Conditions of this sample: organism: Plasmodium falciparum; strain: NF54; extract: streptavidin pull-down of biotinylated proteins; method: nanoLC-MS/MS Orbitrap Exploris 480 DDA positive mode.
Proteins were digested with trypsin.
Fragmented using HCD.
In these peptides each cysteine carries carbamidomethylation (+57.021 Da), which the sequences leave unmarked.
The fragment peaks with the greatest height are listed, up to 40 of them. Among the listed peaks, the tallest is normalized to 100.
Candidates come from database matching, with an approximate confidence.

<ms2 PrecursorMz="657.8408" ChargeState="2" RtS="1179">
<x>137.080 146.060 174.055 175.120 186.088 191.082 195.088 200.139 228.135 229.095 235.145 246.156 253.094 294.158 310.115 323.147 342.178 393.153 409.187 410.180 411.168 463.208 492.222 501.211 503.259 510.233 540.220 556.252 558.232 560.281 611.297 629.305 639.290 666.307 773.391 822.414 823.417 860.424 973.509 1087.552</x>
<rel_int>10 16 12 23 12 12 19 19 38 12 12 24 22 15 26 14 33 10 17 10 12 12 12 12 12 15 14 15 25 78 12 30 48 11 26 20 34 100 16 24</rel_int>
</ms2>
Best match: INNISGNENALR, very likely, 90%
Mods: none | Monoisotopic mass: 1313.6688 Da | Precursor mass error: -1.3 ppm | Cleavages seen: 5 of 11 | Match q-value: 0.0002 | Observed mass: 1313.667 Da | Order taken from the database: I1-N2, G6-L11
Assignments: {"y1": 175.120, "a2": 200.139, "b2": 228.135, "b3": 342.178, "y7": 773.391, "y8": 860.424, "y9": 973.509, "y10": 1087.552}